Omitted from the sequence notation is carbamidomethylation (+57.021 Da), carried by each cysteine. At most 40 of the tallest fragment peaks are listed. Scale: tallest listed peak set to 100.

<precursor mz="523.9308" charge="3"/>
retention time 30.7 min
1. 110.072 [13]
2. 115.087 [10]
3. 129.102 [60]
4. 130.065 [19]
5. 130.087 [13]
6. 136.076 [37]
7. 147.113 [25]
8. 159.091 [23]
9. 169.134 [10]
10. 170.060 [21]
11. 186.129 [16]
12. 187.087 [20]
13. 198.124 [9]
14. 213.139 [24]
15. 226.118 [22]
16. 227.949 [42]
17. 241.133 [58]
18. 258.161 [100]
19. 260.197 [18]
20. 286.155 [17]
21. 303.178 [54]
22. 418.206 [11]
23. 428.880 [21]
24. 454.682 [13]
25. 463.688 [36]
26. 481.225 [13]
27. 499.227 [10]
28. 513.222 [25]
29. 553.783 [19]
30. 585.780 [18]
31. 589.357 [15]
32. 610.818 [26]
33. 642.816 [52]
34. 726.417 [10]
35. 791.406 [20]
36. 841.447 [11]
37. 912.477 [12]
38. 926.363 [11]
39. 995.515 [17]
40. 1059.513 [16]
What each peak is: 147.113 = y1, 260.197 = y2, 589.357 = y5, 726.417 = y6, 841.447 = y7, 912.477 = y8, 1059.513 = y9, 642.816 = y11^2, 428.880 = y11^3, 286.155 = b2, 129.102 = y1-18, 130.087 = y1-17, 995.515 = y9-64, 585.780 = y10-17^2, 610.818 = y11-64^2, 258.161 = a2, 110.072 = immonium H, 159.091 = immonium W
Peptide candidates:
1. WVPQM[Oxidation]ADHTEVLK: firm
Mods: oxidation on M5; Chemical formula: C70H108N18O21S; Share of listed intensity explained: 48%; Backbone bonds with an ion: 8 of 12; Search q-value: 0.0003; From protein: Hydroxymethylglutaryl-CoA lyase, mitochondrial (Hmgcl, G5BHY0); Protein positions: 81-93; Taxon: Heterocephalus glaber; Neutral mass: 1568.771 Da; Residues the ladder does not order: W1-V2, P3-Q4, T9-V11

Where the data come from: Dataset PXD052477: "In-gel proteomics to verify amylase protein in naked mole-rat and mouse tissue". Species in the dataset: Mus musculus and Heterocephalus glaber. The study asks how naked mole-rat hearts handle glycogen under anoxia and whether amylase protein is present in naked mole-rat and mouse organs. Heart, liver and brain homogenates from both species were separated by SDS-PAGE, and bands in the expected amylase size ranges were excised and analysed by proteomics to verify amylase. Tissue homogenized in RIPA, SDS-PAGE, gel bands (22-65 kDa) excised, reduced, alkylated, trypsin digested, StageTip cleanup; nanoLC C18 on Orbitrap Exploris 480 with FAIMS (-40/-60 V), DDA top 12. Recorded for this sample: extract: in-gel tryptic digest. Proteins were proteolysed with trypsin. Fragmentation was carried out by HCD, with Orbitrap Exploris 480 as the instrument.